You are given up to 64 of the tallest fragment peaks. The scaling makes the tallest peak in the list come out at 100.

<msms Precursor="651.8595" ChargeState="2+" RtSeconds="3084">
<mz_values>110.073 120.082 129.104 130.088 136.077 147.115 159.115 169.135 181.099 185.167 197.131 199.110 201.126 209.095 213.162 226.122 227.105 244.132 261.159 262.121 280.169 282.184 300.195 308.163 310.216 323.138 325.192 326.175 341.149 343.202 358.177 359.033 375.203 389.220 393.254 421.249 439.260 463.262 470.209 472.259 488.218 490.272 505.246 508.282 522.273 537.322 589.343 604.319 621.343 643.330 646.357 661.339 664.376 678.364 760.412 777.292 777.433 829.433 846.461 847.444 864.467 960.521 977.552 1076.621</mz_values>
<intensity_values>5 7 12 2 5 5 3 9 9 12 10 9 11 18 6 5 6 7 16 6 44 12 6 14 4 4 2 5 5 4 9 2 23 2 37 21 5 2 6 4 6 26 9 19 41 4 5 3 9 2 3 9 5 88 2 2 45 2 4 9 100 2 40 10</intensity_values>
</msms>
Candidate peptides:
  EPVLSVGVFNNK: very high
PTMs: none
Formula: C59H95N15O18
Theoretical neutral mass: 1301.6980 Da
Protein's organism: Homo sapiens
Precursor neutral mass: 1301.704 Da
Ion assignments: 120.082 Imm-F, 129.104 y1-H2O, 130.088 y1-NH3, 147.115 y1, 169.135 int(PV-CO), 185.167 int(VL-CO), 197.131 int(PV), 199.110 a2, 201.126 int(LS), 209.095 b2-H2O, 213.162 int(VL), 227.105 b2, 244.132 y2-NH3, 261.159 y2, 262.121 int(FN), 282.184 int(VLS-H2O), 300.195 int(VLS), 308.163 b3-H2O, 310.216 int(PVL), 326.175 b3, 343.202 int(SVGV), 358.177 y3-NH3, 375.203 y3, 389.220 y7++, 421.249 b4-H2O, 439.260 b4, 505.246 y4-NH3, 508.282 b5-H2O, 522.273 y4, 604.319 y5-NH3, 621.343 y5, 661.339 y6-NH3, 664.376 b7-H2O, 678.364 y6, 760.412 y7-NH3, 777.433 y7, 846.461 y8-H2O, 847.444 y8-NH3, 864.467 y8, 960.521 y9-NH3, 977.552 y9, 1076.621 y10

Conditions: In terms of species, the sample is from Homo sapiens. Method used for fragmentation: HCD.